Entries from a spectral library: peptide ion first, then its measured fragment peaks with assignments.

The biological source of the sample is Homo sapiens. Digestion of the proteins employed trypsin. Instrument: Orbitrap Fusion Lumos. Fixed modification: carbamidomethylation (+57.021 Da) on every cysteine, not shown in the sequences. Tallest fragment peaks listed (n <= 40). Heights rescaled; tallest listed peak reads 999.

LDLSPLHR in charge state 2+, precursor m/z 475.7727
101.071 32
110.071 113 imm(H)
120.080 133
129.102 95
136.075 39
147.112 58
157.133 37
170.059 60
173.128 689
175.118 326 y1
183.112 135
187.144 68
201.123 566 a2
229.118 388 b2
252.145 38
260.196 95
261.660 218 y4^2+
295.151 51 y2-NH3
305.176 96 y5^2+
312.177 93 y2
316.150 71 int. DLS
342.203 72 b3
348.201 32 int. PLH
359.239 51
361.717 36 y6^2+
425.261 52 y3
429.234 39 b4
459.131 32
488.283 126
505.289 71 y4-NH3
522.314 999 y4
563.330 52
603.308 100
609.345 674 y5
678.354 97
722.429 537 y6
750.376 548
820.430 48 y7-NH3
837.455 436 y7
838.442 164
Assignment confidence: very high